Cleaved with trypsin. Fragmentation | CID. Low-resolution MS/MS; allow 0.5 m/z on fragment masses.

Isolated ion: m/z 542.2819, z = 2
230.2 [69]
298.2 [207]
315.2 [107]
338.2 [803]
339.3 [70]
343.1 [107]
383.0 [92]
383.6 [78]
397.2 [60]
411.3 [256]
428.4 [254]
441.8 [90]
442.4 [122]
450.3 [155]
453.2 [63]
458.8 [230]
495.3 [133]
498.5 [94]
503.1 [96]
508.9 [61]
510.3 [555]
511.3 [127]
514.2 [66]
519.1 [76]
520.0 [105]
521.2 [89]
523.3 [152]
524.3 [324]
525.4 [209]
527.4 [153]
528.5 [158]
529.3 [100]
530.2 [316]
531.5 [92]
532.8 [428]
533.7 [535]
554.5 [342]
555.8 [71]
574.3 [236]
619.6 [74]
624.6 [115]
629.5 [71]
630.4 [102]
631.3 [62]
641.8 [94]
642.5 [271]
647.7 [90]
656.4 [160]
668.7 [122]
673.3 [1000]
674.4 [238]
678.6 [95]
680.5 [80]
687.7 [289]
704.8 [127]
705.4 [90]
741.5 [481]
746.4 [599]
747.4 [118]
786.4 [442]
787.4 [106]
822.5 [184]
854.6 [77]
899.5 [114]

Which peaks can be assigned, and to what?
673.3 = y5; 338.2 = y2; 746.4 = b7; 510.3 = y4; 533.7 = precursor-H2O 2+; 786.4 = y6; 411.3 = b4; 674.4 = y5 isotope; 574.3 = b5; 298.2 = b3; 450.3 = y7 2+; 511.3 = y4 isotope; 747.4 = b7 isotope; 899.5 = y7; 787.4 = y6 isotope; 453.2 = y3

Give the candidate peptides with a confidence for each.
SPILYGDYR, fairly high, 90%

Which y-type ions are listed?
y2, y3, y4, y5, y6 and y7.

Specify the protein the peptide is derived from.
Dynein heavy chain 10, axonemal (CGI_10024887, K1R5R4), residues 2969 to 2977.

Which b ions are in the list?
b3, b4, b5 and b7.

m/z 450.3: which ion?
m/z 450.3: y7 2+, the last 7 residues (ILYGDYR), charge 2+.